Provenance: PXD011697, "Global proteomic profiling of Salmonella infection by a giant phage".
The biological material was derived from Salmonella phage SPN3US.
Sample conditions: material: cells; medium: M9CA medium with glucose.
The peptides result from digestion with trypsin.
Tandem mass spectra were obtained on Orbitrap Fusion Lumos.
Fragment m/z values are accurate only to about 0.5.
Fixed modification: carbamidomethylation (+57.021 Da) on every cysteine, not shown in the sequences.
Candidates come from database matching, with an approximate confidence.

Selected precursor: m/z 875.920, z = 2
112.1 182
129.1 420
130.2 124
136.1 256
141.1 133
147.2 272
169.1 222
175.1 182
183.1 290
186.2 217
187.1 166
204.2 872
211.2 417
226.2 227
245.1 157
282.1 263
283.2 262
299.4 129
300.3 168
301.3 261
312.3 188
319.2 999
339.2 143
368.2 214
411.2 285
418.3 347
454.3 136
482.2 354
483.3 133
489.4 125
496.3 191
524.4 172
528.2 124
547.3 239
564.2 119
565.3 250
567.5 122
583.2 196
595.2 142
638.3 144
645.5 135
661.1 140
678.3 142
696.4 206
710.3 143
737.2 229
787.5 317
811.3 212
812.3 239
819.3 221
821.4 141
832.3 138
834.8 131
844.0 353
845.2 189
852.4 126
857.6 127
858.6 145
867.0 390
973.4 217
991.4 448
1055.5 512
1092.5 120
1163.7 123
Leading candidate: LPAGGQATPM(ox)TYEVN(deam)GK
Certainty: very high, 99%
Share of listed intensity explained: 46% | Bonds covered: 12 of 16 | Order not fixed by the main ion series: L1-P2, G5-Q6, P9-T11
Interpreted peaks: 129.1: y1-H2O, 136.1: imm. Y, 147.2: y1, 183.1: a2, 186.2: y2-H2O, 204.2: y2, 211.2: b2, 282.1: b3, 301.3: y3-H2O, 319.2: y3, 339.2: b4, 368.2: a5, 418.3: y4, 496.3: a6, 524.4: b6, 547.3: y5, 595.2: b7, 696.4: b8, 710.3: y6, 867.0: prec-H2O++, 1055.5: y9